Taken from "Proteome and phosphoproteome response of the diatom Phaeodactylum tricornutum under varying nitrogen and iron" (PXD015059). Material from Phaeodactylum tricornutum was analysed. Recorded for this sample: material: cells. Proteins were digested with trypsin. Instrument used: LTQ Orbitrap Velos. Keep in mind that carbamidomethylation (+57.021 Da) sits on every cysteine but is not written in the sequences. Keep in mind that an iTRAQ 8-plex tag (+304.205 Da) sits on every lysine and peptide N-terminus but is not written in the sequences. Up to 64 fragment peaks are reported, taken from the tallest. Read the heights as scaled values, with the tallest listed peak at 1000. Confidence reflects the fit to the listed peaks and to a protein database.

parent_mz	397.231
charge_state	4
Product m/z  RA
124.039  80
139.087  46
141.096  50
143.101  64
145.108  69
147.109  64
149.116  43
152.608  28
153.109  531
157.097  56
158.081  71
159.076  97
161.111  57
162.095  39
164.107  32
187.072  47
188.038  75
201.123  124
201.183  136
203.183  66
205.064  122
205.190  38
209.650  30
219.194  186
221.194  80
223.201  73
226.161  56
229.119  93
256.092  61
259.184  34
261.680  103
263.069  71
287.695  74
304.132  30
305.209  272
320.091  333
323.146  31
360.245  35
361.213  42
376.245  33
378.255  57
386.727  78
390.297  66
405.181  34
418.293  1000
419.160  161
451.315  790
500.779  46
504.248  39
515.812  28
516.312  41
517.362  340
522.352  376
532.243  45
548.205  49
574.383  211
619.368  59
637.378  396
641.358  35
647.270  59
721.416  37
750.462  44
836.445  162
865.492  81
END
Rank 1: LVGM[Oxidation]DLDAK
Posterior probability: 99%
Elemental formula: C55[13C]14H120N16[15N]2O21S | Calculated monoisotopic mass: 1584.9007 Da | Bonds covered: 8 of 8 | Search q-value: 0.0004 | Protein's organism: Phaeodactylum tricornutum | Residues the ladder does not order: none
Explained peaks:
* 418.293 = b1
* 451.315 = y1
* 637.378 = y3
* 522.352 = y2
* 517.362 = b2
* 320.091 = internal GM[Oxidation]D
* 305.209 = intact tag
* 574.383 = b3
* 836.445 = b5
* 419.160 = internal VGM[Oxidation]D
* 201.123 = internal DL-28
* 205.064 = internal GM[Oxidation]
* 261.680 = y2^2
* 159.076 = internal DA-28
* 229.119 = internal DL
* 865.492 = y5
* 263.069 = internal M[Oxidation]D
* 390.297 = a1
* 619.368 = y3-18
* 157.097 = internal VG
* 226.161 = y1^2
* 187.072 = internal DA
* 750.462 = y4
* 721.416 = b4
* 304.132 = internal VGM[Oxidation]